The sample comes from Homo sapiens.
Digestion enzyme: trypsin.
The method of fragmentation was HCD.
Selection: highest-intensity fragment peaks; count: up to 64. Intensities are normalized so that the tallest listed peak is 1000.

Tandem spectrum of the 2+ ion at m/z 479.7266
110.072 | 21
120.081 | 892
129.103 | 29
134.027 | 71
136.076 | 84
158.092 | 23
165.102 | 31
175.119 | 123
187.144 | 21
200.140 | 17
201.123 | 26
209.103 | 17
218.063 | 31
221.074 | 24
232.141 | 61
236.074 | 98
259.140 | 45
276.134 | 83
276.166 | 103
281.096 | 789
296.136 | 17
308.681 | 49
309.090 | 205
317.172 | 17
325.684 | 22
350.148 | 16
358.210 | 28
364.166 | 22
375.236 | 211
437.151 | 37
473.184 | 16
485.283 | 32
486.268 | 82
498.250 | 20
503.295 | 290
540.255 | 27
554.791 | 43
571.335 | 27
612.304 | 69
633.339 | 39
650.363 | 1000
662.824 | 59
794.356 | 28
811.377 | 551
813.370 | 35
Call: FC(cam)FQVTR isolated at M+1
Estimated confidence: 85%
Other contenders: other, 15%
Modified residues: carbamidomethylation on C2; Theoretical neutral mass: 956.4538 Da; Order not shown by the fragments: F1-C2
Peak labels: 120.081 immonium F | 158.092 y1-NH3 | 175.119 y1 | 201.123 internal-VT | 259.140 y2-NH3 | 276.134 internal-FQ | 276.166 y2 | 317.172 y5-NH3^2 | 325.684 y5^2 | 358.210 y3-NH3 | 375.236 y3 | 485.283 y4-H2O | 486.268 y4-NH3 | 503.295 y4 | 633.339 y5-NH3 | 650.363 y5